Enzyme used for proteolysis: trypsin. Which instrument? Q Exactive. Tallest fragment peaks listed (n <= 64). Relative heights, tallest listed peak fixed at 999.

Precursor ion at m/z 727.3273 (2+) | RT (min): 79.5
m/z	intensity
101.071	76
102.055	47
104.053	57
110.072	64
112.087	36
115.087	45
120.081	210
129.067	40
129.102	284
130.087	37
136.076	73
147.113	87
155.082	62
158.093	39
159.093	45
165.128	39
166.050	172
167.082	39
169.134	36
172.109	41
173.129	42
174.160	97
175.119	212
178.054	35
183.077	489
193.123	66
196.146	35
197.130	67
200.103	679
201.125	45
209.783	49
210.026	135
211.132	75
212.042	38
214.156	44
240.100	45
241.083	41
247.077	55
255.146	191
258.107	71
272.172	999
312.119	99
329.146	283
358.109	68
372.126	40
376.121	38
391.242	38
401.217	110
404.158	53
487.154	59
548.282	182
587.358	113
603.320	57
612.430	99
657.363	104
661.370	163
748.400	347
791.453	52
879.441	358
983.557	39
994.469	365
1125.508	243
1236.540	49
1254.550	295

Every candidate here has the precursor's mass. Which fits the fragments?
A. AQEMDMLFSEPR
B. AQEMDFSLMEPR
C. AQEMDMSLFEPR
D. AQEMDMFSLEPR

C
How many b and y ions does each candidate match? 10 for A, 9 for B, 12 for C and 10 for D.

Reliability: confident
Identified fragments: y1 (175.119); y2 (272.172); y3 (401.217); y4 (548.282); y5 (661.370); y6 (748.400); y7 (879.441); y8 (994.469); y9 (1125.508); y10 (1254.550); b2 (200.103); b3 (329.146); y1-NH3 (158.093); y2-NH3 (255.146); y10-H2O (1236.540); b2-NH3 (183.077); b3-NH3 (312.119); a2 (172.109); int SL-CO (173.129); int SL (201.125); int QE-H2O (240.100); int MD (247.077); int QE (258.107); int EMD-H2O (358.109); int EMD (376.121); imm(Q) (101.071); imm(E) (102.055); imm(M) (104.053); imm(R-NH3) (112.087); imm(F) (120.081)